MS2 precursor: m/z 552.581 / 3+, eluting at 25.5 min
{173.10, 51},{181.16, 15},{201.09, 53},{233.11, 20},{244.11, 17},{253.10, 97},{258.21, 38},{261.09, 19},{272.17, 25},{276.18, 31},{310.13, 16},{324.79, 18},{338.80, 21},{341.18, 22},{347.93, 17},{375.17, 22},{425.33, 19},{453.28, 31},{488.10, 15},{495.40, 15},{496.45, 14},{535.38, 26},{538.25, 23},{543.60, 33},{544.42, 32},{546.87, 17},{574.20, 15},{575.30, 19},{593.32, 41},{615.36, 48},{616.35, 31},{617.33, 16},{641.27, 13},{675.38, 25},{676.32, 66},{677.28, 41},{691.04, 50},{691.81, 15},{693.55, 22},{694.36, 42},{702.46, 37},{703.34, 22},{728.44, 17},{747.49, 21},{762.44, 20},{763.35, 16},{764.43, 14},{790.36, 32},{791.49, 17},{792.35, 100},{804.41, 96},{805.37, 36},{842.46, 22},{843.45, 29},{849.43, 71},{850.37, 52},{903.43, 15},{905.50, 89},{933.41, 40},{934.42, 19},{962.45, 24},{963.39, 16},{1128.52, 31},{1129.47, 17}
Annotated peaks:
ion	m/z
y2	276.18
y4	538.25
y5	675.38
y6	762.44
y7	849.43
y7 2+	425.33
y8	962.45
y12 2+	702.46
b2	253.10
b5	593.32
b6	694.36
b6 2+	347.93
b12 2+	691.04
y12-H2O 2+	693.55
b5-H2O	575.30
b6-H2O	676.32
p-H2O 3+	546.87
y8 isotope	963.39
Proposed peptide: HDPNETISSHFDEK
Confidence: 99%
Modifications: none
Calculated monoisotopic mass: 1654.7223 Da
Intensity explained: 32%
Stretches of unproven order: H1-D2, P3-E5, F11-D12, E13-K14

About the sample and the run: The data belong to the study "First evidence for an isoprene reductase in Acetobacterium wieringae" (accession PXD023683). Recorded for this sample: organism: enrichment culture (Acetobacterium wieringae and Comamonas sp.); material: cells; medium: H2/bicarbonate minimal medium; treatment: no isoprene; time: 10 days. The digest was prepared with trypsin. Fragmentation by HCD; spectra measured on Orbitrap Fusion Lumos. Fragments were measured at unit resolution, so match them within 0.5 m/z.